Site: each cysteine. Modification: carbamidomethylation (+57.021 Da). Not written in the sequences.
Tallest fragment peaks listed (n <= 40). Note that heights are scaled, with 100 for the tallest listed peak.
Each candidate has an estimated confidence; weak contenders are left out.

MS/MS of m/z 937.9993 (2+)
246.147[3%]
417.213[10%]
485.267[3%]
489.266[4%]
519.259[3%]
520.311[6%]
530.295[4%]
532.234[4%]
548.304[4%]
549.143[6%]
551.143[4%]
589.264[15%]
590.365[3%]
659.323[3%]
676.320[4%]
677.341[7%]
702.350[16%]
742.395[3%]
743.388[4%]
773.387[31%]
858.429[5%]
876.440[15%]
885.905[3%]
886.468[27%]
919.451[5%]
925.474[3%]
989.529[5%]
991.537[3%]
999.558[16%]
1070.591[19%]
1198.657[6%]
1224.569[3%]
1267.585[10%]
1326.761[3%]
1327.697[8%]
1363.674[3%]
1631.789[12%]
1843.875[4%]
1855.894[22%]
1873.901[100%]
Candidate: SLSFLEQAIIALGDQNR
Confidence in the match: 99%
Modifications: none
Theoretical neutral mass: 1873.9898 Da
Explained intensity: 47%
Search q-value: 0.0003
Observed mass: 1873.984 Da
Fragment annotation:
m/z 417.213: y3
m/z 520.311: a5
m/z 530.295: b5-H2O
m/z 548.304: b5
m/z 589.264: y5
m/z 677.341: b6
m/z 702.350: y6
m/z 773.387: y7
m/z 858.429: b8-H2O
m/z 876.440: b8
m/z 886.468: y8
m/z 989.529: b9
m/z 999.558: y9
m/z 1070.591: y10
m/z 1198.657: y11
m/z 1327.697: y12

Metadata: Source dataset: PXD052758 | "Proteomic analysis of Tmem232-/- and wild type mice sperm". Species: Mus musculus. Experimental condition: material: sperm from caudal epididymis; time: 8 weeks old; multiplexed genotypes: Tmem232 knockout and wild type. Cleavage enzyme: trypsin. For these measurements the instrument was timsTOF Pro. The peak lists were processed by MaxQuant, which moves fragments of known charge to their 1+ m/z.